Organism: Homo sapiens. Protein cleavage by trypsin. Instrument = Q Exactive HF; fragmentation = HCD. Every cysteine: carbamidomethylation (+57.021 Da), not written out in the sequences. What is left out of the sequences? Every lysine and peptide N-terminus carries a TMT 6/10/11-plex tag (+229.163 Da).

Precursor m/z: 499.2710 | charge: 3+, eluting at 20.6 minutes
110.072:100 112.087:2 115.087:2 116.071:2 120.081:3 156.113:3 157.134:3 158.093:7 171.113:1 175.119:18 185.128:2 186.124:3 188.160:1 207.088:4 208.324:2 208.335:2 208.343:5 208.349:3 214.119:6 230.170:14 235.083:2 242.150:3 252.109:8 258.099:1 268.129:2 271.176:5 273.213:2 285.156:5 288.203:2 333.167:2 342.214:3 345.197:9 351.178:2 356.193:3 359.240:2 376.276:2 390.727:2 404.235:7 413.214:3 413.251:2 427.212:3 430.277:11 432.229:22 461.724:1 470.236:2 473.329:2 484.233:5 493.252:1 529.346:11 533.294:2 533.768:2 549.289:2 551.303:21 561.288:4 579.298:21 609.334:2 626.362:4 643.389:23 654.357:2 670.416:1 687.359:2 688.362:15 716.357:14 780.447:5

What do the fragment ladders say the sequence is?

Given a precursor m/z of 499.2710 and a charge of 3+, the neutral mass equals 1494.791 Da.

y-ion series, C-terminus onward, starting at 19.018 (water plus a proton):
y1 175.119: +156.101 = R
y2 288.203: +113.084 = L/I
y3 359.240: +71.037 = A
y4 430.277: +71.037 = A
y5 529.346: +99.069 = V
y6 643.389: +114.043 = N
y7 780.447: +137.058 = H
Step from the final y ion to the whole peptide (MH+): 715.35 = an unread stretch

Here is the b series, read from the N-terminus and starting from a proton (1.007):
b1 345.197: +344.190 = D with the terminal +229.16
b2 432.229: +87.032 = S
b3 579.298: +147.069 = F
b4 716.357: +137.059 = H

The matched sequence, DSFHHNVAALR, has a theoretical mass of 1494.789 Da. The mass differences alone cannot distinguish L from I.

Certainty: 0.99
Ions assigned: 175.12 y1, 288.20 y2, 359.24 y3, 430.28 y4, 529.35 y5, 643.39 y6, 780.45 y7, 390.73 y7^2+, 345.20 b1, 432.23 b2, 579.30 b3, 716.36 b4, 427.21 b5^2+, 484.23 b6^2+, 533.77 b7^2+, 158.09 y1-NH3, 271.18 y2-NH3, 342.21 y3-NH3, 413.25 y4-NH3, 626.36 y6-NH3, 561.29 b3-H2O, 404.24 a2, 551.30 a3, 688.36 a4, 157.13 AL-CO internal, 171.11 VA internal, 185.13 AL internal, 186.12 NV-CO internal, 214.12 NV internal, 242.15 VAA internal, 252.11 HN internal, 285.16 NVA internal, 351.18 HNV internal, 356.19 NVAA internal, 110.07 Imm-H, 112.09 Imm-R-NH3, 120.08 Imm-F, 230.17 whole tag